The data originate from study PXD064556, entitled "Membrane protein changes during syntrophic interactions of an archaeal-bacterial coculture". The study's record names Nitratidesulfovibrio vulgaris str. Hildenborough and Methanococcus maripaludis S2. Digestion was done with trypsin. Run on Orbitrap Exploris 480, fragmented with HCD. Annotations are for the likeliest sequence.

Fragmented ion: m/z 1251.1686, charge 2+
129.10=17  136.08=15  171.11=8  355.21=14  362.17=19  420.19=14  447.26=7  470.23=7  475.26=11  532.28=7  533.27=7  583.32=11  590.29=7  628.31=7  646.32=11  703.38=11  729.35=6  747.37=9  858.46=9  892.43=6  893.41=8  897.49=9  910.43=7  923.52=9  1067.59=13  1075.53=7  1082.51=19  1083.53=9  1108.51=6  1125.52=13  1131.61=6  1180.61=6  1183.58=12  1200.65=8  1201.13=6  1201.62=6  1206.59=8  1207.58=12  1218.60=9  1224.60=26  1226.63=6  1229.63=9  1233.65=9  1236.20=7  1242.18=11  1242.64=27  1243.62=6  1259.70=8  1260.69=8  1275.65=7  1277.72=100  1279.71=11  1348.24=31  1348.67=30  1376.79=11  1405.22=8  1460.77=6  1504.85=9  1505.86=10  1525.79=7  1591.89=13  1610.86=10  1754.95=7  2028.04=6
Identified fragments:
- 355.21: y3
- 470.23: y4
- 583.32: y5
- 897.49: y8
- 1067.59: y10
- 1277.72: y12
- 1376.79: y13
- 1504.85: y15
- 1591.89: y16
- 1754.95: y17
- 1200.65: y23²⁺
- 362.17: b3
- 475.26: b4
- 532.28: b5
- 646.32: b6
- 747.37: b7
- 910.43: b8
- 1125.52: b11
- 1224.60: b12
- 129.10: y1-H2O
- 1259.70: y12-H2O
- 1260.69: y12-NH3
- 628.31: b6-H2O
- 729.35: b7-H2O
- 892.43: b8-H2O
- 893.41: b8-NH3
- 1108.51: b11-NH3
- 1206.59: b12-H2O
- 1207.58: b12-NH3
- 171.11: a2
- 447.26: a4
- 1242.64: p-NH3²⁺
- 136.08: imm(Y)
- 1505.86: y15 isotope
Potential peptides: {"TPYLGNTYSGAVPLGLSNILDHAK": "99%"}
Theoretical neutral mass: 2500.2962 Da
Explained intensity: 60%
Cleavages seen: 15 of 23
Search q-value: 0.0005
Protein match: Hydroxymethylglutaryl-CoA synthase (MMP1211, Q6LXY3)
Species: Methanococcus maripaludis
Neutral mass: 2500.323 Da
Peptide ends: one end was not made by the enzyme
Residues whose order the peaks leave open: P2-Y3, G10-A11, P13-L14, G15-L16, S17-I19, H22-K24